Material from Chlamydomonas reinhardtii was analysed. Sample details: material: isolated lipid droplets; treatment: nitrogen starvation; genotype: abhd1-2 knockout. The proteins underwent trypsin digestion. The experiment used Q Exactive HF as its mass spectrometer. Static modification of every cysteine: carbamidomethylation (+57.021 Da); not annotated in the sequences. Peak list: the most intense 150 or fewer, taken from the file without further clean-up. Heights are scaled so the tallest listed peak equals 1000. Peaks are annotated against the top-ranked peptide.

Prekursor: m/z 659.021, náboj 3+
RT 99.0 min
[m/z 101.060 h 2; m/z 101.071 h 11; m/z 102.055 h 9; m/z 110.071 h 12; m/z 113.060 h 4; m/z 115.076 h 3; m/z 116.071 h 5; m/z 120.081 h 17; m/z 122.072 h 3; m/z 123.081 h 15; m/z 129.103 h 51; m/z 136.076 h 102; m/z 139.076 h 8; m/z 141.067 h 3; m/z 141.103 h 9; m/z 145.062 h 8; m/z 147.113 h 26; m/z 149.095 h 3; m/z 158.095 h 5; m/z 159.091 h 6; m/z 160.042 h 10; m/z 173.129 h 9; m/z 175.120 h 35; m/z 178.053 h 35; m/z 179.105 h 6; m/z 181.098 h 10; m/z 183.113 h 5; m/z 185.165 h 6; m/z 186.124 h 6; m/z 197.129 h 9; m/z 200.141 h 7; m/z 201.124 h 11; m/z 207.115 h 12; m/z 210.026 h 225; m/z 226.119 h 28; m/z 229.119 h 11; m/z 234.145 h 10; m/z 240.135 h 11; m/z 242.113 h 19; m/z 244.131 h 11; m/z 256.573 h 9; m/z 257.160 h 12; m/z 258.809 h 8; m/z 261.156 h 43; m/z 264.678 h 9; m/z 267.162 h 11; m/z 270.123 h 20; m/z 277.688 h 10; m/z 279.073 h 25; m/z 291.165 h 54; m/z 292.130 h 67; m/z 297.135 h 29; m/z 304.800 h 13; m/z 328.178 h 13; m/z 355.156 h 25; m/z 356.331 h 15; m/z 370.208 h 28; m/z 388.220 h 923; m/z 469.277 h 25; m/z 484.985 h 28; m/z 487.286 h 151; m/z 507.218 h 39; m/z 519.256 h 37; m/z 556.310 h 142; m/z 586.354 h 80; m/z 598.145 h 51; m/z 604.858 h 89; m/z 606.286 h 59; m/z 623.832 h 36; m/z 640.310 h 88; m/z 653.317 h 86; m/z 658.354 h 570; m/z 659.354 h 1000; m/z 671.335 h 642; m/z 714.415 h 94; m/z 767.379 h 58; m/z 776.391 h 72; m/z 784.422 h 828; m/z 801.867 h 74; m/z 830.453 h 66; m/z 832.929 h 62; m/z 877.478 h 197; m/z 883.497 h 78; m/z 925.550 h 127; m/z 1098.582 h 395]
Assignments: y1 +K at 147.113, y2 +S at 234.145, y3 +G at 291.165, y4 +P at 388.220, y5 +V at 487.286, y6 +V at 586.354, y7 +Q at 714.415, y8 +Y at 877.478, b2 +KQ at 257.160, b5 +DAI at 556.310, b6 +D at 671.335, b7 +L at 784.422, b8 +V at 883.497, b11 +SGA at 1098.582, y1-H2O at 129.103, y4-H2O at 370.208, y5-H2O at 469.277, b2-NH3 at 240.135, b2-H2O++ at 120.081, internal SG at 145.062, internal VP at 197.129, internal ID-CO at 201.124, internal VSG-H2O at 226.119, internal ID at 229.119, internal PGS at 242.113, internal VSG at 244.131, internal YQ at 292.130, imm. Q at 101.071, imm. Y at 136.076
Best match: KQDAIDLVSGAYQVVPGSK, probability 99%
Modified residues: none | Backbone bonds with an ion: 13 of 18 | Protein's organism: Chlamydomonas reinhardtii | Neutral mass: 1974.041 Da | Order not fixed by the main ion series: K1-Q2, D3-I5, S9-A11